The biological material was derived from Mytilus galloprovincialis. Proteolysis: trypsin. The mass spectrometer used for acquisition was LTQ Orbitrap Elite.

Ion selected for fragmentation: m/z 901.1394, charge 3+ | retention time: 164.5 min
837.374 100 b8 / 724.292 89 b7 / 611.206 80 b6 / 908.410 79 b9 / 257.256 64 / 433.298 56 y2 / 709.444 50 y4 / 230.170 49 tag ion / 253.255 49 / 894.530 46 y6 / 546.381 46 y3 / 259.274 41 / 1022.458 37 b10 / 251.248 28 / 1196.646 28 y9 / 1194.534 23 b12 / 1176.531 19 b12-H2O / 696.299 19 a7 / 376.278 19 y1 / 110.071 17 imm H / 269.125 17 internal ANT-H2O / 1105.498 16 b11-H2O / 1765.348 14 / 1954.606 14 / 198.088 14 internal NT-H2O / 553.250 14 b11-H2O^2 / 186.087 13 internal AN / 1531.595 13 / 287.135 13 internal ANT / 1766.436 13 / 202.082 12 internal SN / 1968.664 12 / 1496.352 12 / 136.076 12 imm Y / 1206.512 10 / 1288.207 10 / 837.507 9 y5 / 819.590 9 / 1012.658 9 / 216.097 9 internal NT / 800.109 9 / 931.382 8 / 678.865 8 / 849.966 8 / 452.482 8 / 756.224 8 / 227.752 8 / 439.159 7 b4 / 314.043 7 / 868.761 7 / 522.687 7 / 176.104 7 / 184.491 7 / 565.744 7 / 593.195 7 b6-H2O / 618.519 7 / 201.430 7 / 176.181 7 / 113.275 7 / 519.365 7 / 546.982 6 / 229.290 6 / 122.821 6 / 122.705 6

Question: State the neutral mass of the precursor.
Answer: 2700.396 Da, the result of (m/z minus 1.00728) times 3.

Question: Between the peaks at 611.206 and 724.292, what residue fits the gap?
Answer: Here the gap is 113.086, a match for leucine or isoleucine (L/I) with its residue mass of 113.084.

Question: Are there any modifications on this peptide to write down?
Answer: Yes, as follows: a TMT 6/10/11-plex tag on K24.

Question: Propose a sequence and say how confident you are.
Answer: DADHGDILANTAVVISNTGQYLGK[+229.1629]
ID confidence: high

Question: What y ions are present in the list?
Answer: y1, y2, y3, y4, y5, y6 and y9.

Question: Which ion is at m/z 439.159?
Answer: The annotation at m/z 439.159 is b4, which stands for the first 4 residues (DADH), charge 1+.

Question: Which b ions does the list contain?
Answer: b4, b6, b7, b8, b9, b10 and b12.

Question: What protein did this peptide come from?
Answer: Beta-ureidopropionase (MGAL_10B078571, A0A8B6BRQ2), residues 1201 to 1224.